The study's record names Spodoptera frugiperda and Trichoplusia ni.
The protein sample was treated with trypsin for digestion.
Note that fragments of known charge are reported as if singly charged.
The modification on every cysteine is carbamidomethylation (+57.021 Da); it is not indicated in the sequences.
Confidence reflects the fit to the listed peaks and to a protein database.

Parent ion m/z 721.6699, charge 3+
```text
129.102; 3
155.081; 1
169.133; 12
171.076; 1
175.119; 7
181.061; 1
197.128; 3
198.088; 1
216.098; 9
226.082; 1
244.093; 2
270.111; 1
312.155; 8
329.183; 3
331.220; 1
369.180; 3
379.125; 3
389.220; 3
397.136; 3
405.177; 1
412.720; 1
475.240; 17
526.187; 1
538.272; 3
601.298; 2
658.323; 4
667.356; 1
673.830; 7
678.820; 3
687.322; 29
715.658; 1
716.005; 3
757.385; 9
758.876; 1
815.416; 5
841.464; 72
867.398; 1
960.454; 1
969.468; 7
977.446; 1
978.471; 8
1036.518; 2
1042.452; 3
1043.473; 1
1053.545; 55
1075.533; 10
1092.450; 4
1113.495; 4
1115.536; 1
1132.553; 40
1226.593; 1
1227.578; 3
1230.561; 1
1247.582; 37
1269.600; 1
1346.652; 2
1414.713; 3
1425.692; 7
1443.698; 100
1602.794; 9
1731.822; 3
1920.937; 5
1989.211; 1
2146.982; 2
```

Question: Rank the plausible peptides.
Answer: QDSTESTVFDPDPANVERR (prob. 99%)

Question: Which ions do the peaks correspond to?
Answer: y7 (841.464) | y9 (1053.545) | y14 (1602.794) | a2 (216.098) | y1 (175.119) | b10-H2O (1092.450) | y11++ (658.323) | y15 (1731.822) | y12 (1414.713) | b2 (244.093) | y9-NH3 (1036.518) | y7-NH3++ (412.720) | y2 (331.220) | y17++ (960.454) | b2-H2O (226.082) | int PANVER (667.356)